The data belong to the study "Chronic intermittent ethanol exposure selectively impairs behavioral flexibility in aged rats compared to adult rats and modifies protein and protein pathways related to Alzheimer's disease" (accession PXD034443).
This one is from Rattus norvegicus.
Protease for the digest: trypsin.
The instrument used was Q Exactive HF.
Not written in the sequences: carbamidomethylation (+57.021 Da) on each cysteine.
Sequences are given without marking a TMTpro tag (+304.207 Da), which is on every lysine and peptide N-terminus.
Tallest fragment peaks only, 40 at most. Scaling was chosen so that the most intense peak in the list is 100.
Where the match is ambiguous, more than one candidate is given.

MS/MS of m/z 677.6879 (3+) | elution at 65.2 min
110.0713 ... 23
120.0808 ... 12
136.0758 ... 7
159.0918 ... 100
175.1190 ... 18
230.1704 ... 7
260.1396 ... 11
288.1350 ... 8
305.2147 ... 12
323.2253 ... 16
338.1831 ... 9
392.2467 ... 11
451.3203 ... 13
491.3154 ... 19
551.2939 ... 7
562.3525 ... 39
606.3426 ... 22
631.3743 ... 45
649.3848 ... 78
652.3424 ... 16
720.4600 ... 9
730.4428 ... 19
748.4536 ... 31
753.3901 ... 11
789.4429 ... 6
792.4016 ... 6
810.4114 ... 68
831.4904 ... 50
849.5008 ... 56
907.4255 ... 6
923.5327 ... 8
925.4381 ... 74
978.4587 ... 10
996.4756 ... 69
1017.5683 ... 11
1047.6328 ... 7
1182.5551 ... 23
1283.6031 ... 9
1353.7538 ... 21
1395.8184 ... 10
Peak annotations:
175.1190,y1
338.1831,y2
551.2939,y4
652.3424,y5
753.3901,y6
810.4114,y7
925.4381,y8
996.4756,y9
1182.5551,y10
1283.6031,y11
392.2467,b1
491.3154,b2
562.3525,b3
649.3848,b4
748.4536,b5
849.5008,b6
792.4016,y7-H2O
907.4255,y8-H2O
978.4587,y9-H2O
631.3743,b4-H2O
730.4428,b5-H2O
831.4904,b6-H2O
1017.5683,b7-H2O
720.4600,a5
260.1396,int TW-CO
288.1350,int TW
136.0758,Y immonium
159.0918,W immonium
305.2147,tag ion
Plausible peptides:
1) SVASVTWADGTTNVYR | 99%
Backbone bonds with an ion: 14 of 15
Source protein: E3 ubiquitin-protein ligase MIB2 (Mib2, Q68LP1)
Location: 197-212
Species: Rattus norvegicus
Order not shown by the fragments: N13-V14